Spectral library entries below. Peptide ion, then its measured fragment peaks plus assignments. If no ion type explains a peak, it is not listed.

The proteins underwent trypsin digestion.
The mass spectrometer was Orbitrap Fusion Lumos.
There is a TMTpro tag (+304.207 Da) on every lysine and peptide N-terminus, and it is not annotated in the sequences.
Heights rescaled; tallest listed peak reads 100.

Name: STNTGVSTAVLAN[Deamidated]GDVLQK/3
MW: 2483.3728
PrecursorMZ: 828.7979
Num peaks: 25
288.08 19 N[Deamidated]GD internal
359.12 15 AN[Deamidated]GD internal
392.24 8 b1
451.32 76 y1
579.38 77 y2
607.34 19 b3
692.46 71 y3
708.38 20 b4
765.40 100 b5
791.53 19 y4
836.48 12 a6
864.47 63 b6
906.56 14 y5
933.49 9 b7-H2O
951.51 20 b7
963.58 23 y6
1034.54 13 b8-H2O
1052.55 10 b8
1061.59 5 y7-NH3
1078.60 47 y7
1123.58 30 b9
1149.64 45 y8
1222.67 21 b10
1262.73 14 y9
1335.75 8 b11
How sure: 99%

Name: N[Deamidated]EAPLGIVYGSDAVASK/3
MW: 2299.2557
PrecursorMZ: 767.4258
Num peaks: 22
136.08 10 imm Y
221.09 7 YG internal
263.14 10 VY internal
268.17 10 PLG internal
305.22 10 whole tag
320.16 6 VYG internal
331.13 7 GSDA internal
420.24 23 b1
423.15 18 YGSD internal
451.32 64 y1
538.35 64 y2
549.29 12 b2
609.39 90 y3
620.32 52 b3
708.46 40 y4
779.49 11 y5
830.46 17 b5
887.48 100 b6
972.57 7 a7
1000.57 72 b7
1038.58 12 y8
1099.63 51 b8
How sure: 99%

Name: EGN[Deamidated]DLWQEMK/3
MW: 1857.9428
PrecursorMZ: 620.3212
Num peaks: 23
159.09 66 imm W
230.11 3 QE-CO internal
258.11 5 QE internal
305.21 10 whole tag
315.14 7 WQ internal
411.23 13 y4-H2O^2+
434.26 13 b1
451.32 75 y1
491.28 4 b2
582.36 45 y2
606.30 13 b3
693.39 6 y3-H2O
711.40 32 y3
721.33 100 b4
806.42 15 a5
816.41 4 b5-H2O
821.45 3 y4-H2O
822.43 11 y4-NH3
834.42 90 b5
839.46 12 y4
992.50 12 a6
1020.49 11 b6
1148.55 2 b7
How sure: 99%